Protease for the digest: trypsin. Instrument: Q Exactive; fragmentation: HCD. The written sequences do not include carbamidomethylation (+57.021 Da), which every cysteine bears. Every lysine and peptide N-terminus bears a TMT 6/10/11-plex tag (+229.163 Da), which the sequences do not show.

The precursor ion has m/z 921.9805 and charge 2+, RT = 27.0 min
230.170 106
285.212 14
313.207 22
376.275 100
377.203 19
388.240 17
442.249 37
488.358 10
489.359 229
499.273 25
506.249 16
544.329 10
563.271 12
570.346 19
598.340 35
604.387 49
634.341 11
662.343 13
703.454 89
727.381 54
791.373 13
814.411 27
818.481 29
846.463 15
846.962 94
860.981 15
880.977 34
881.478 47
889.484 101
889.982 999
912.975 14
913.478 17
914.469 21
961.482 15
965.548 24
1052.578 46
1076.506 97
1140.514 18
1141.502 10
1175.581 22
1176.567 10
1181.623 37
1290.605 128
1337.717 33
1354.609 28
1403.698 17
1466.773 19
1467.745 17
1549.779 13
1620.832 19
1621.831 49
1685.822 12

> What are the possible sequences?
M(ox)EGVESFDVDIK
P(correct): 0.99
Could also be: none close

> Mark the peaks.
* 230.170 = cleaved tag
* 376.275 = y(1)
* 377.203 = b(1)
* 442.249 = b(2)-CH4SO
* 489.359 = y(2)
* 499.273 = b(3)-CH4SO
* 506.249 = b(2)
* 563.271 = b(3)
* 598.340 = b(4)-CH4SO
* 604.387 = y(3)
* 634.341 = a(4)
* 662.343 = b(4)
* 703.454 = y(4)
* 727.381 = b(5)-CH4SO
* 791.373 = b(5)
* 814.411 = b(6)-CH4SO
* 818.481 = y(5)
* 889.982 = parent-CH4SO^2
* 912.975 = parent-H2O^2
* 913.478 = parent-NH3^2
* 961.482 = b(7)-CH4SO
* 965.548 = y(6)
* 1052.578 = y(7)
* 1076.506 = b(8)-CH4SO
* 1140.514 = b(8)
* 1175.581 = b(9)-CH4SO
* 1181.623 = y(8)
* 1290.605 = b(10)-CH4SO
* 1337.717 = y(10)
* 1354.609 = b(10)
* 1466.773 = y(11)

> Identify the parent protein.
Copper transport protein ATX1 (ATX1, Q94BT9), residues 27 to 38; the same sequence is also encoded elsewhere (other genes: 2).

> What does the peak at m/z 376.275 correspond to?
m/z 376.275, ion y(1), the last residue (K), charge 1+.

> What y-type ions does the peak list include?
y1, y2, y3, y4, y5, y6, y7, y8, y10 and y11.

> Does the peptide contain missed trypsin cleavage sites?
Count: 0.